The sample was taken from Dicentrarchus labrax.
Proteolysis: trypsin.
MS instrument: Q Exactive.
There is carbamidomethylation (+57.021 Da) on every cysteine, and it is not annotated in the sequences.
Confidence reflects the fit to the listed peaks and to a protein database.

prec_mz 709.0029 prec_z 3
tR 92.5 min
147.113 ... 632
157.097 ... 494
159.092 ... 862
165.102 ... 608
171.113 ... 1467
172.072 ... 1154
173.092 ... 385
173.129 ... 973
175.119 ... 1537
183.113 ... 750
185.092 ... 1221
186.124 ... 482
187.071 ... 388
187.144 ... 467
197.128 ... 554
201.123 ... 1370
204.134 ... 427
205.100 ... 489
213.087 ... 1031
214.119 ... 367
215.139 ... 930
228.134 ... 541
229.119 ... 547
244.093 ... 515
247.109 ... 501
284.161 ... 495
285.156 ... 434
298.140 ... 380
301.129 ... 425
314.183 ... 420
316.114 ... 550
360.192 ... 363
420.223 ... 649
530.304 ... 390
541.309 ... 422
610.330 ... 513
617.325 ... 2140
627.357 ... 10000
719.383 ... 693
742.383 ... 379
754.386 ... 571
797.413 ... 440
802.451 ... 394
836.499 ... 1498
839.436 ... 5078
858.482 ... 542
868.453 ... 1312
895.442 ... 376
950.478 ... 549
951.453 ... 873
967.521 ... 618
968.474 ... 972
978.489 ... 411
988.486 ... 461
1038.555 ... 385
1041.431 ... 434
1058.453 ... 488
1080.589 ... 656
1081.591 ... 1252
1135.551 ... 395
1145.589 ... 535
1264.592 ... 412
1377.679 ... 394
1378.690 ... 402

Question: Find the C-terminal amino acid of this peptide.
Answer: Lysine (K).

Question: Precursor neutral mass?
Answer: (m/z − 1.00728) × 3 = 2123.987 Da.

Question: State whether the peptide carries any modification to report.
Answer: Modifications to report: none.

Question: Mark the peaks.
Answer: 147.11 -> y1 | 173.13 -> a2 | 183.11 -> b2-H2O | 186.12 -> y2-H2O | 201.12 -> b2 | 204.13 -> y2 | 284.16 -> b3-H2O | 617.33 -> y6 | 754.39 -> y7 | 988.49 -> y9 | 1135.55 -> y10 | 1264.59 -> y11 | 1377.68 -> y12 | 1378.69 -> y12 13C

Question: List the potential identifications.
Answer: VTTMDAELEFSFHPNTTGK [0.99]

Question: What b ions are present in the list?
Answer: b2.

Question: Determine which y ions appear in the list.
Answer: y1, y2, y6, y7, y9, y10, y11 and y12.

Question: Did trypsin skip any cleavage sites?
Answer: Missed cleavages: none.

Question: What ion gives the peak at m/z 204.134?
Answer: The peak at m/z 204.134 is assigned to y2, which represents the last 2 residues (GK), charge 1+.